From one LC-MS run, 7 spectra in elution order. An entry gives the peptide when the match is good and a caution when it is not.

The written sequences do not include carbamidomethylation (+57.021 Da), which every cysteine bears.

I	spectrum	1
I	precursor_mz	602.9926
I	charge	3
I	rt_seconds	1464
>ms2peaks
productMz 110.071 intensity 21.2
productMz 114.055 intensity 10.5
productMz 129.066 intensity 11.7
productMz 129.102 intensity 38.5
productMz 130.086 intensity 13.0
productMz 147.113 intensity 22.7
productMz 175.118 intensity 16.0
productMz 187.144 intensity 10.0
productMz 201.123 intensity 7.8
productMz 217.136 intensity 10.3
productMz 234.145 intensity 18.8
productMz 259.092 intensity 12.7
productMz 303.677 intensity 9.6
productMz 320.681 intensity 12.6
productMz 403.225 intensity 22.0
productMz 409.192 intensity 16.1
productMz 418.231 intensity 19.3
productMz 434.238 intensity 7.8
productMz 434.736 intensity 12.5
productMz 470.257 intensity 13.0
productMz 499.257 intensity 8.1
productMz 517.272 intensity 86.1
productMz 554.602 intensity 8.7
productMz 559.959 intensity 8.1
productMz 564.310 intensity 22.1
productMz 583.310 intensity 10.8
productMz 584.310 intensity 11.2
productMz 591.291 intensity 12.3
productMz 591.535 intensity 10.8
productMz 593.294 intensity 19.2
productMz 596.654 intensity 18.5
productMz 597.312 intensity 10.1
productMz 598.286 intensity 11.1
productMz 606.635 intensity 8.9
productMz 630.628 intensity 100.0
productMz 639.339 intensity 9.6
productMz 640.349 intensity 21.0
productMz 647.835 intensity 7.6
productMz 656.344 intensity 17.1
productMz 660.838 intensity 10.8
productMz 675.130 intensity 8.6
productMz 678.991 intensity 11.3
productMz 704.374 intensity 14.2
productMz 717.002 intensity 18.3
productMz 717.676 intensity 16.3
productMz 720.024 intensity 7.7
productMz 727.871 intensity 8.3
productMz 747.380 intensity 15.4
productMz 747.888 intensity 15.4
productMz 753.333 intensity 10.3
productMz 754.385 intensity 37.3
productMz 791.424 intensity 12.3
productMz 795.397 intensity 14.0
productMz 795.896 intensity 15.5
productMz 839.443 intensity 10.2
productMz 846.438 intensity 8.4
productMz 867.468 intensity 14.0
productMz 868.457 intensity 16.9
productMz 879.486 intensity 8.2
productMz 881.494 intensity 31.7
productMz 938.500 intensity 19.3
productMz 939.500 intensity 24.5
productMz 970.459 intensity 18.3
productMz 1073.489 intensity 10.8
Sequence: DIRTPNGLAIDHRAEK selected as M+1
Probability correct: 0.90
Modified residues: none
Monoisotopic mass: 1804.9544 Da
Order taken from the database: D1-G7, I10-D11, H12-E15
Labelled peaks: 110.071 = imm. H | 129.102 = y1-H2O | 130.086 = y1-NH3 | 147.113 = y1 | 201.123 = a2 | 320.681 = y5^2 | 409.192 = internal DHR | 434.238 = b8^2 | 434.736 = y7^2 | 470.257 = y8^2 | 596.654 = parent-H2O^3 | 640.349 = y5 | 754.385 = b7 | 867.468 = b8 | 868.457 = y7 | 938.500 = b9 | 939.500 = y8

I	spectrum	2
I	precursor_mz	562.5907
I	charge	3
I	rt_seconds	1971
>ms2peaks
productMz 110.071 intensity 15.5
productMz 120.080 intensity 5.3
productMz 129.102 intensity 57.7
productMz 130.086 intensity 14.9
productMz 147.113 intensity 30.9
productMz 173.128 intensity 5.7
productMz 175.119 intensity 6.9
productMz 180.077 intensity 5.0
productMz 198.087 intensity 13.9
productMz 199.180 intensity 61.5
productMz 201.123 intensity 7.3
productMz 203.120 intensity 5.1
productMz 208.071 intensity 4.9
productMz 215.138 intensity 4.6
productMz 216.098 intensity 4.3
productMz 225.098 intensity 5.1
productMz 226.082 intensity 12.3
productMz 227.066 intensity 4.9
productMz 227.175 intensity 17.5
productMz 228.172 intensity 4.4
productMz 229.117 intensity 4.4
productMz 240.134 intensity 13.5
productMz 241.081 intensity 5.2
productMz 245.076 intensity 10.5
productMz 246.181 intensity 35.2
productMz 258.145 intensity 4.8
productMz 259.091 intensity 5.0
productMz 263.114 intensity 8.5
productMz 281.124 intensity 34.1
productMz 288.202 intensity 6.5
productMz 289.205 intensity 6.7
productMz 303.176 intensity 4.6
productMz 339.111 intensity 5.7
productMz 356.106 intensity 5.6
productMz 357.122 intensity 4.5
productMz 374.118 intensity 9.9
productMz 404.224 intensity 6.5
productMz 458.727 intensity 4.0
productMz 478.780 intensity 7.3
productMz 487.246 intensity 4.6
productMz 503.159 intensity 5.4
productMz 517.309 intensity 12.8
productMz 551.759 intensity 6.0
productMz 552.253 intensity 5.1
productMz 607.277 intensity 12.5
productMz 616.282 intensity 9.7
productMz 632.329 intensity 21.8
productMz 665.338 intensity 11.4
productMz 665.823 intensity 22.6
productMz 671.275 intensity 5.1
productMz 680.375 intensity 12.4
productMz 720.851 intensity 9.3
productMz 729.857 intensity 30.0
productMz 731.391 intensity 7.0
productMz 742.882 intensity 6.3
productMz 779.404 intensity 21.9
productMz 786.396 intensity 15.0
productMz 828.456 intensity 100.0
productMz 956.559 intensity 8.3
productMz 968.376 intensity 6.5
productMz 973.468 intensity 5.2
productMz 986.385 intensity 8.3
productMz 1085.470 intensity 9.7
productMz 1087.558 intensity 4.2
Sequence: unknown

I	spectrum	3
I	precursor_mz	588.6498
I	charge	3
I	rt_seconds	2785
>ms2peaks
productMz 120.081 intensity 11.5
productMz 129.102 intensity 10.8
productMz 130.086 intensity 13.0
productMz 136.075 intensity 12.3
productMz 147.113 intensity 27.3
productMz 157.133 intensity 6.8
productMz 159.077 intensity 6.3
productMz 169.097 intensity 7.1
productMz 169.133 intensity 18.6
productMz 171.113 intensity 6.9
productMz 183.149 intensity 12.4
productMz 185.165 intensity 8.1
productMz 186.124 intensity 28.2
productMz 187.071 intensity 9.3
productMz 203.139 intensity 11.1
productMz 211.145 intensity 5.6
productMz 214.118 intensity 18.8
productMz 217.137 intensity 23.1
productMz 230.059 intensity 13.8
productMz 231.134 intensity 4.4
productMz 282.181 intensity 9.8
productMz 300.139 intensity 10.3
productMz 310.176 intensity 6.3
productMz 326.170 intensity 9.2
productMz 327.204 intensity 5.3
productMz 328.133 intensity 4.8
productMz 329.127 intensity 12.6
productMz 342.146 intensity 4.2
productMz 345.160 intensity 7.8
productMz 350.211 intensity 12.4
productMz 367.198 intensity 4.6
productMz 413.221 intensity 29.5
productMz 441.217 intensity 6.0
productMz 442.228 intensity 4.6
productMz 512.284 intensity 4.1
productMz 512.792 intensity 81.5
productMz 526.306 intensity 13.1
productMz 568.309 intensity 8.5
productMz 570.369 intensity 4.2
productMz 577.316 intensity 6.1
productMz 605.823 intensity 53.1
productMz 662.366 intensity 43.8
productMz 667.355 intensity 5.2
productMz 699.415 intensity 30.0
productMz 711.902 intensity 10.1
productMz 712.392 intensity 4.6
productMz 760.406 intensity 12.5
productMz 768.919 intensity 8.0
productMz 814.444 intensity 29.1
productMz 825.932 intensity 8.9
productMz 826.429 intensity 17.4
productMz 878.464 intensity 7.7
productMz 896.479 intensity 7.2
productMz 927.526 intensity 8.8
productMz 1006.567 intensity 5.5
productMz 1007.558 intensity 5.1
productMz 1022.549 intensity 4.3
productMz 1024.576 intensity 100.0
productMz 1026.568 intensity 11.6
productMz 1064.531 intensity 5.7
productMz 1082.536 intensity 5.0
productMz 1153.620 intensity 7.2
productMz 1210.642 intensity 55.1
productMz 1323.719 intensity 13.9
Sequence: IMN[-17.0265]VIGEPIDERGPIK
Probability correct: 0.75
Labelled peaks: 129.102 = y1-H2O | 130.086 = y1-NH3 | 147.113 = y1 | 159.077 = internal GE-CO | 171.113 = internal IG | 183.149 = internal PI-CO | 187.071 = internal GE | 211.145 = internal PI | 217.137 = a2 | 310.176 = internal N[-17.0265]VI | 326.170 = internal PID | 328.133 = internal MN[-17.0265]V | 342.146 = b3 | 350.211 = y6^2 | 367.198 = internal N[-17.0265]VIG | 413.221 = a4 | 441.217 = b4 | 512.792 = y9^2 | 568.309 = y10-H2O^2 | 570.369 = y5 | 577.316 = y10^2 | 605.823 = y11^2 | 662.366 = y12^2 | 699.415 = y6 | 711.902 = y13^2 | 760.406 = y14^2 | 814.444 = y7 | 825.932 = y15^2 | 826.429 = y15^2 13C | 927.526 = y8 | 1006.567 = y9-H2O | 1007.558 = y9-NH3 | 1024.576 = y9 | 1153.620 = y10 | 1210.642 = y11 | 1323.719 = y12

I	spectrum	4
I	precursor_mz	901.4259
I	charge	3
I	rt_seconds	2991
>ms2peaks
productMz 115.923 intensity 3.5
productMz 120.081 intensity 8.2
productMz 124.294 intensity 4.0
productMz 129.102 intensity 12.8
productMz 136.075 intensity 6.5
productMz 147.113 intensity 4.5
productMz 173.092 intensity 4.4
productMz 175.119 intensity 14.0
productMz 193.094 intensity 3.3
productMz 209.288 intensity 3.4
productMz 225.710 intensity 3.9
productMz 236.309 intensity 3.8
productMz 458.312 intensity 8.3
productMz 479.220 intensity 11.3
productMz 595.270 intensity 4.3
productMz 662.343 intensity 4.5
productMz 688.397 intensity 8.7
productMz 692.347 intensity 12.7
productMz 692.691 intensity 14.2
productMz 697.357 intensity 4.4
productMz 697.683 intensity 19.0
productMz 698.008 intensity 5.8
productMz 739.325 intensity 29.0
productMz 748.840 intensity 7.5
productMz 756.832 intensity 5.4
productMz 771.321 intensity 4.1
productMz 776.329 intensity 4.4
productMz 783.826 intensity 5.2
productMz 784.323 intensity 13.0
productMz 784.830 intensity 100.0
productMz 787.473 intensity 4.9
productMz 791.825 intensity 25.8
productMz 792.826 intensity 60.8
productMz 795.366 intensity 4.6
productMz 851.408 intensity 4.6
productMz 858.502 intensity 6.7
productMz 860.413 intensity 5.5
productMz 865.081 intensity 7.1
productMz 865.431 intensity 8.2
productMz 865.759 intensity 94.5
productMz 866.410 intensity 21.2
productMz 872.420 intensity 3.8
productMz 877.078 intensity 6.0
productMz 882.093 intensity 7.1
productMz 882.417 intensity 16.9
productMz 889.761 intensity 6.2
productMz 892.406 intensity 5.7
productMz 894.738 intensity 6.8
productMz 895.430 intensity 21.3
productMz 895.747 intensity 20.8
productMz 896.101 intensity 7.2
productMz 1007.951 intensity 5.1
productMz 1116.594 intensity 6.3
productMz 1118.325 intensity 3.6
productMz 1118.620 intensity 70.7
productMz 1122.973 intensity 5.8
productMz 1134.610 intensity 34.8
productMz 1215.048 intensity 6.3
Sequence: GYFEDRRP[+15.9949]SANCDPYAVTEAIVR
Probability correct: 0.20
Not ruled out: GYFEDRRPSANCDP[+15.9949]YAVTEAIVR - 0.10
The peaks do not settle the modification site.
Labelled peaks, taking the likeliest candidate: 120.081 = imm. F | 136.075 = imm. Y | 175.119 = y1 | 193.094 = a2 | 458.312 = y4 | 688.397 = y6 | 783.826 = b13-H2O^2 | 784.323 = b13-NH3^2 | 787.473 = y7 | 792.826 = b13^2 | 858.502 = y8 | 882.417 = y22^3 | 895.430 = parent-H2O^3 | 895.747 = parent-NH3^3 | 1007.951 = b17^2 | 1118.620 = y10 | 1122.973 = b19^2 | 1215.048 = b21^2

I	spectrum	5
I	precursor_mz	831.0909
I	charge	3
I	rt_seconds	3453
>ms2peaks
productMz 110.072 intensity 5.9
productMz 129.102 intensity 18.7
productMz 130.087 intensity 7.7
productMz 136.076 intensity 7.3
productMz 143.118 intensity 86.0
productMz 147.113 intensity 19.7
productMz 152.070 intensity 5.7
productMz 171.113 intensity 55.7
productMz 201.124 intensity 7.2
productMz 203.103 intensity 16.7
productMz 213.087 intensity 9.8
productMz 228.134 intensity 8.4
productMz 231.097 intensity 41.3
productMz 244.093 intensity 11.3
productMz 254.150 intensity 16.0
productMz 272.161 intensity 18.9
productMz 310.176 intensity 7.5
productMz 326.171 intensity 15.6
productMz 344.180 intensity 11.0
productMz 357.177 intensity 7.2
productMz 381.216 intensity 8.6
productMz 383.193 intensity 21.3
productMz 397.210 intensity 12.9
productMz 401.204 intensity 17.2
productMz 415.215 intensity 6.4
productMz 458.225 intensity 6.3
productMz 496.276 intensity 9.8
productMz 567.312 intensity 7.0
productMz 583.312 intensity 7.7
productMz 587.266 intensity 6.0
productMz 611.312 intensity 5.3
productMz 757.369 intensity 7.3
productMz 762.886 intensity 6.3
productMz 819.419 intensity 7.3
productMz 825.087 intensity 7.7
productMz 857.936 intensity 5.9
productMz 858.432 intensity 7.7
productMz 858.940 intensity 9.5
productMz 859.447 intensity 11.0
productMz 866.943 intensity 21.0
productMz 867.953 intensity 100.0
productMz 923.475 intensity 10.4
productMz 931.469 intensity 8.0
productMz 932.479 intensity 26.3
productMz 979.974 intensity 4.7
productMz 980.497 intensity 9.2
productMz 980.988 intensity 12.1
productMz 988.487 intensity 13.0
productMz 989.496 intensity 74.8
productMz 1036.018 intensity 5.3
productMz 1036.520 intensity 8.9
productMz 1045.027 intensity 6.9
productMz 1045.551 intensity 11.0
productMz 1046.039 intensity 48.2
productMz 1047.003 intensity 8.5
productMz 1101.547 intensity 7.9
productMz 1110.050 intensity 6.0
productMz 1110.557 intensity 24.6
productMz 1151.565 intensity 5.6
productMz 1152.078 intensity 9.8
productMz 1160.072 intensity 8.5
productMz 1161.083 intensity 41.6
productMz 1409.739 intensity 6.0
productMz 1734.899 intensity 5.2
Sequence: no confident match

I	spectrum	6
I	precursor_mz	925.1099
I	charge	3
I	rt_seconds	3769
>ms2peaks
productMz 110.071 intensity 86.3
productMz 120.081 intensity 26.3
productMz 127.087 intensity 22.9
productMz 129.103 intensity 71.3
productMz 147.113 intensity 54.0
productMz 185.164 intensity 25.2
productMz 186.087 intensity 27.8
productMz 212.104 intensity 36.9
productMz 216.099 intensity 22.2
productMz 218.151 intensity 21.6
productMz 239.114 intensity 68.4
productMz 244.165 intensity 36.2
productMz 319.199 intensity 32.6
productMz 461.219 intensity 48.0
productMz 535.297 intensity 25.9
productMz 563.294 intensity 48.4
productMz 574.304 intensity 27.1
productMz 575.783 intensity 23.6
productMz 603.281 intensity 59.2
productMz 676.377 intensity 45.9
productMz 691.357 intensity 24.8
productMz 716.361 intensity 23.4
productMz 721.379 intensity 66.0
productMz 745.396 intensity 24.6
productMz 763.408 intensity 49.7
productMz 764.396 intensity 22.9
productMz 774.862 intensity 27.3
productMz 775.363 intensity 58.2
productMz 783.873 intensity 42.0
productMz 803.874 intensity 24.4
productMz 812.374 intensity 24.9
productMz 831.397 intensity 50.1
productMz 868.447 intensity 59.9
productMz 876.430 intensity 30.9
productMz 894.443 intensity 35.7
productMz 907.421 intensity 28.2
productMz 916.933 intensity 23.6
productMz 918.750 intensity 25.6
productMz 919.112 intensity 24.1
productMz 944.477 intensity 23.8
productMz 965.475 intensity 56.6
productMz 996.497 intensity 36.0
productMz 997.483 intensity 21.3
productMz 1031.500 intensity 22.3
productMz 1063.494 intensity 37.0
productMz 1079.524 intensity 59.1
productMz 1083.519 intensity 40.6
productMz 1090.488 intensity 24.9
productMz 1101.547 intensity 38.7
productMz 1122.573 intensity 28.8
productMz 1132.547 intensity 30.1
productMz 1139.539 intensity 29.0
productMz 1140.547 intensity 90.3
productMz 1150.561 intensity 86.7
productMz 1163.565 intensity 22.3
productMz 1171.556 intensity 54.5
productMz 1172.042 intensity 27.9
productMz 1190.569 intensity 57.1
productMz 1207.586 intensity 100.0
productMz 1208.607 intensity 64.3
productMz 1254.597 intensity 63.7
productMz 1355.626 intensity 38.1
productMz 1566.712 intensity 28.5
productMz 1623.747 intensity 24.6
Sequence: unassigned

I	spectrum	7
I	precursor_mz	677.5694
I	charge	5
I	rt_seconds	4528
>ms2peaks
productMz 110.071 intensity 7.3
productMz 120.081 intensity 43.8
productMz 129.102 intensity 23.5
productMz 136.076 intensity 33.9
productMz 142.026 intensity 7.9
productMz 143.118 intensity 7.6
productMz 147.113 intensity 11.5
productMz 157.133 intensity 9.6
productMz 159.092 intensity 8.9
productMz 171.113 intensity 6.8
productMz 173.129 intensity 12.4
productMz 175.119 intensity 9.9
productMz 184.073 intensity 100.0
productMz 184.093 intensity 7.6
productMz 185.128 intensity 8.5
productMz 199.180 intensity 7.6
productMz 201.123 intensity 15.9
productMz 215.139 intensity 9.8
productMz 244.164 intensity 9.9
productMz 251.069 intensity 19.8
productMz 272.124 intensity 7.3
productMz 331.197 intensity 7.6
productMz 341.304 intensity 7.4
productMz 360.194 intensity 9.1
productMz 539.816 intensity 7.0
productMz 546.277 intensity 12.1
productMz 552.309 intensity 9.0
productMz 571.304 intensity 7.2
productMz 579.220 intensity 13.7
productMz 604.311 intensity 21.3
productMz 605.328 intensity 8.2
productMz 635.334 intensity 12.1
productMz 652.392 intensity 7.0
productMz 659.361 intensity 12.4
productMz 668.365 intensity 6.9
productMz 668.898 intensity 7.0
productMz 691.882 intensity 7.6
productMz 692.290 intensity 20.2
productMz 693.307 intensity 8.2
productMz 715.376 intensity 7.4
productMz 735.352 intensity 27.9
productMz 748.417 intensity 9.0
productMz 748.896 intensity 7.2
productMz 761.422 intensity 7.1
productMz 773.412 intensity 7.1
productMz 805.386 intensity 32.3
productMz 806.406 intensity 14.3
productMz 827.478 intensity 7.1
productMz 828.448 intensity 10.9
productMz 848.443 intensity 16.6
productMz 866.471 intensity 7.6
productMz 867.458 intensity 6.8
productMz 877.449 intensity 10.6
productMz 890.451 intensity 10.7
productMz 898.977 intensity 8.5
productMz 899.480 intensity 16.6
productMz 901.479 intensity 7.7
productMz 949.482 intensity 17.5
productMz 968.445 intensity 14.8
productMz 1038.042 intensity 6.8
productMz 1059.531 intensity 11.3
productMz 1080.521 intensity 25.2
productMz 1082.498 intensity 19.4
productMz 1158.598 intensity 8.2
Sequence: VGAGAPVYLAAVLEYLTAEILELAGNAARDN[-17.0265]KK
Probability correct: 0.20
Not ruled out: VGAGAPVYLAAVLEYLTAEILELAGN[-17.0265]AARDNKK - 0.20
The peaks do not settle the modification site.
Labelled peaks, taking the likeliest candidate: 129.102 = a2 | 136.076 = imm. Y | 147.113 = y1 | 360.194 = internal PVY | 552.309 = b7 | 635.334 = y12^2 | 691.882 = y13^2 | 715.376 = b8 | 748.417 = y14^2 | 828.448 = b9 | 848.443 = y16^2 | 890.451 = y17-NH3^2 | 898.977 = y17^2 | 899.480 = y8

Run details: Species listed for the study: Homo sapiens and Mus musculus. Conditions of this sample: strain: C57BL/6; material: cerebellum; genotype: wild type; extract: whole tissue lysate (8 M urea); method: Orbitrap Exploris 480. Digestion of the proteins employed trypsin. Fragmentation = HCD.